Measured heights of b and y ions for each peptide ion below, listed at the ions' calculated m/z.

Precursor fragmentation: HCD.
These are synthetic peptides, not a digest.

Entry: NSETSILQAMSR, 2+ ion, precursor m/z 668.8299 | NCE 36
175.119 [27] y1
202.082 [42] b2
262.151 [14] y2
331.125 [22] b3
464.229 [41] y4
592.287 [47] y5
705.371 [99] y6
818.455 [30] y7
905.487 [79] y8
1006.535 [100] y9
1135.578 [25] y10
1222.610 [12] y11

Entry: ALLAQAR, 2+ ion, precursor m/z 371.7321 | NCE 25
175.119 [3] y1
185.128 [33] b2
246.156 [3] y2
279.672 [7] y5++
298.213 [4] b3
336.214 [2] y6++
374.215 [16] y3
445.252 [56] y4
558.336 [100] y5
671.420 [2] y6

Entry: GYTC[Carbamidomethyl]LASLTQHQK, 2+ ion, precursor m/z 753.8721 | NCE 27
147.113 [6] y1
221.092 [15] b2
275.171 [11] y2
322.140 [14] b3
412.230 [23] y3
482.170 [7] b4
513.291 [2] y9++
540.289 [11] y4
593.306 [30] y10++
595.254 [13] b5
641.337 [36] y5
643.830 [61] y11++
666.292 [10] b6
725.361 [5] y12++
841.453 [77] y7
866.408 [4] b8
912.490 [100] y8
967.455 [2] b9
1025.574 [36] y9
1185.604 [25] y10
1232.573 [8] b11
1286.652 [11] y11
1360.631 [6] b12

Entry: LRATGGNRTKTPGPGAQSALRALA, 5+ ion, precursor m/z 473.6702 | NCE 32
203.139 [3] y2
270.192 [4] b2
341.230 [5] b3
386.223 [3] b11+++
413.736 [2] b8++
418.574 [2] b12+++
430.277 [22] y4
437.581 [8] b13+++
464.260 [3] b9++
469.932 [4] b14+++
479.944 [1] y15+++
488.939 [13] b15+++
499.299 [4] b5
512.618 [44] b16+++
513.626 [2] y16+++
528.307 [9] b10++
543.361 [100] y5
555.304 [23] b17+++
556.320 [4] b6
578.831 [5] b11++
584.315 [9] b18+++
607.994 [4] b19+++
614.398 [25] y6
627.357 [3] b12++
655.868 [21] b13++
697.723 [6] b21+++
701.430 [30] y7
721.402 [3] b22+++
732.905 [5] b15++
768.424 [7] b16++
769.936 [1] y16++
832.453 [1] b17++

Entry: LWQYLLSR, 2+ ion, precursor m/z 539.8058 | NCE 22
175.119 [2] y1
262.151 [12] y2
300.171 [74] b2
375.235 [13] y3
390.224 [8] y6++
428.229 [20] b3
483.264 [21] y7++
488.319 [14] y4
591.293 [5] b4
651.382 [46] y5
704.377 [4] b5
779.441 [100] y6
817.461 [2] b6
965.520 [5] y7

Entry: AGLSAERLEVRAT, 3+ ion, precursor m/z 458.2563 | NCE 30
120.066 [4] y1
129.066 [4] b2
242.150 [3] b3
422.754 [2] y7++
446.272 [6] y4
487.275 [5] y8++
522.793 [20] y9++
566.309 [100] y10++
575.315 [1] y5
622.852 [24] y11++
651.362 [46] y12++
688.399 [1] y6

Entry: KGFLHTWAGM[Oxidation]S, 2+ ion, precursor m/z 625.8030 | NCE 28
106.050 [5] y1
186.124 [4] b2
253.085 [40] y2
310.107 [38] y3
333.192 [6] b3
342.695 [1] b6++
381.144 [31] y4
435.735 [9] b7++
446.276 [26] b4
471.253 [19] b8++
499.764 [68] b9++
567.223 [18] y5
573.282 [100] b10++
583.335 [54] b5
668.271 [18] y6
684.383 [26] b6
805.330 [20] y7
870.462 [34] b7
918.414 [5] y8
941.499 [53] b8
998.521 [39] b9
1065.482 [3] y9
1122.504 [11] y10
1145.556 [1] b10

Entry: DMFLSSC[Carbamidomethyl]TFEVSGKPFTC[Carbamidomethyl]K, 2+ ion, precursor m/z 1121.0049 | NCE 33
147.113 [2] y1
247.075 [58] b2
307.143 [17] y2
394.143 [75] b3
408.191 [15] y3
507.227 [15] b4
555.260 [2] y4
594.259 [11] b5
652.312 [100] y5
780.407 [7] y6
780.863 [3] y13++
824.379 [7] y14++
837.429 [17] y7
867.895 [8] y15++
924.461 [57] y8
997.971 [3] y17++
1023.529 [22] y9
1152.572 [13] y10
1299.640 [15] y11
1400.688 [12] y12
1647.750 [4] y14
1734.783 [6] y15

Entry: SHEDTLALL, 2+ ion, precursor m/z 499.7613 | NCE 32
132.102 [45] y1
225.098 [17] b2
245.186 [31] y2
354.141 [11] b3
469.168 [10] b4
570.215 [29] b5
683.299 [49] b6
754.337 [100] b7
867.421 [11] b8

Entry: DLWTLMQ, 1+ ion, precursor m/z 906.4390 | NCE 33
147.076 [77] y1
229.118 [60] b2
278.117 [98] y2
391.201 [9] y3
415.198 [81] b3
492.249 [7] y4
516.245 [100] b4
629.329 [16] b5
760.370 [7] b6

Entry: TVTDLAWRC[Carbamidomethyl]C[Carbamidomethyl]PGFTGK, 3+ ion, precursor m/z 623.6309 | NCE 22
201.123 [17] b2
302.171 [2] b3
541.747 [1] y9++
606.325 [2] y6
634.787 [5] y10++
670.305 [7] y11++
726.847 [5] y12++
784.361 [7] y13++
834.885 [100] y14++
884.419 [1] y15++